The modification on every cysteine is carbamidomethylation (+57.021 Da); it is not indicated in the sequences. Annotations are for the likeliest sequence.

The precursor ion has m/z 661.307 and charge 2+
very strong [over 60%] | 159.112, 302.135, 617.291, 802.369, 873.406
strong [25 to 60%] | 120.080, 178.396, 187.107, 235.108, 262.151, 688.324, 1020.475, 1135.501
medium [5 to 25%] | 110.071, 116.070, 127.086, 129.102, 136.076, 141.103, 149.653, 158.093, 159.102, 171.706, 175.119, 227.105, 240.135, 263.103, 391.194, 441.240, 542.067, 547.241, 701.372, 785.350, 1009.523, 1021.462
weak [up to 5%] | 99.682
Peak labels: 175.119 -> y(1) +R, 262.151 -> y(2) +S, 391.194 -> y(3) +E, 617.291 -> y(5) +PE, 688.324 -> y(6) +A, 873.406 -> y(8) +AN, 1020.475 -> y(9) +F, 1135.501 -> y(10) +D, 187.107 -> b(2) +SV, 302.135 -> b(3) +D, 802.369 -> b(8), 158.093 -> y(1)-NH3, 785.350 -> b(8)-NH3, 159.112 -> a(2), 227.105 -> PE internal, 235.108 -> DF-CO internal, 263.103 -> DF internal, 120.080 -> F immonium
Peptide candidates:
- SVDFANAPEESR: 99%
Mods: none | Elemental formula: C55H84N16O22 | Calculated monoisotopic mass: 1320.5946 Da | Backbone bonds with an ion: 9 of 11 | Peptide ends: one end was not made by the enzyme | Residues whose order the peaks leave open: S1-V2, A5-N6

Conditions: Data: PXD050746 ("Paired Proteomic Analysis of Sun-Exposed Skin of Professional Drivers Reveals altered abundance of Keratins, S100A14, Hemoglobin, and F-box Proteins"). This one is from Homo sapiens. Sample conditions: material: facial skin (microdermabrasion sample). enzyme=trypsin. Recorded with HCD fragmentation (instrument: Orbitrap Fusion Lumos).